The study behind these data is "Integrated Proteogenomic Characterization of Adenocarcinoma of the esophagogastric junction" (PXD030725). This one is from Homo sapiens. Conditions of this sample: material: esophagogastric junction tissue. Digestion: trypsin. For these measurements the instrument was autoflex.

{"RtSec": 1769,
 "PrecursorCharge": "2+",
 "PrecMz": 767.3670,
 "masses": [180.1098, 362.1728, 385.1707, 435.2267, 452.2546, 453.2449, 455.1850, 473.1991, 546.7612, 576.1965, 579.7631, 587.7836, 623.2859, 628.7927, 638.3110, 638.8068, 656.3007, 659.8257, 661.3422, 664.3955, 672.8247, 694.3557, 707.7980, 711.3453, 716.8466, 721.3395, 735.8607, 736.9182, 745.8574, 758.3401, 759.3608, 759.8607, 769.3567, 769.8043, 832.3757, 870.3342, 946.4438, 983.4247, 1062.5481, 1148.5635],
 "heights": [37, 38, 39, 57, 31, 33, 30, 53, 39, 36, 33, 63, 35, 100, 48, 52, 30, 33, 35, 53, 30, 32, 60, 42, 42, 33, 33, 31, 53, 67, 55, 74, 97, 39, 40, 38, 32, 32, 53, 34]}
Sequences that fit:
1) TNEQMHQ[+0.9840]LVAAYK [fair, 75%]
2) TNEQ[+0.9840]MHQLVAAYK [speculative, 5%]
The site of the modification is ambiguous.
Observed mass: 1532.719 Da
Ion assignments for the first candidate: 435.2267 [y4-NH3], 452.2546 [y4], 455.1850 [b4-H2O], 473.1991 [b4], 659.8257 [y11^2], 664.3955 [y6], 716.8466 [y12^2], 870.3342 [b7], 983.4247 [b8]